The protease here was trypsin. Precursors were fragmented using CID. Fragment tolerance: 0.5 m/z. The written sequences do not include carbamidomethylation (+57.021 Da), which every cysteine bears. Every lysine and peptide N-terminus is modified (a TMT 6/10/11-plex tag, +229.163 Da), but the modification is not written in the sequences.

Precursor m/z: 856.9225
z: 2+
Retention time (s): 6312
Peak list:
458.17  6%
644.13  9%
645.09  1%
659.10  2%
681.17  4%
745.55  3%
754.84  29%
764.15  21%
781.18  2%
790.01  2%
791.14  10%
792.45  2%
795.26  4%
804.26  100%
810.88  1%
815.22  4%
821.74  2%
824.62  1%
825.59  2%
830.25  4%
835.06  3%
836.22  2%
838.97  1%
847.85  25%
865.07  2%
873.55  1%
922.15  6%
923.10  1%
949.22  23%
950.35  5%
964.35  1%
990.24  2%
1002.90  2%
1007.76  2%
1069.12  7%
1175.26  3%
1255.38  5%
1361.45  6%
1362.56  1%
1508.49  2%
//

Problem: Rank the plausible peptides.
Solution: DIWFGTPEGEFVS
Reliability: 0.99
Other candidates: -

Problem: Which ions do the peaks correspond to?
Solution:
458.17,b(2)
644.13,b(3)
645.09,b(3) 13C
764.15,y(7)
791.14,b(4)
830.25,b(5)-H2O
847.85,parent-H2O++
922.15,y(9)
923.10,y(9) 13C
949.22,b(6)
950.35,b(6) 13C
1069.12,y(10)
1175.26,b(8)
1255.38,y(11)
1361.45,b(10)
1362.56,b(10) 13C
1508.49,b(11)

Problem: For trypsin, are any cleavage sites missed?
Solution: Missed sites: 0.

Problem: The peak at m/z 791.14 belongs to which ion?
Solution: The ion b(4) accounts for m/z 791.14: the first 4 residues (DIWF), charge 1+.

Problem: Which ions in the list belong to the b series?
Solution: b2, b3, b4, b6, b8, b10 and b11.

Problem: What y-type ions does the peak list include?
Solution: y7, y9, y10 and y11.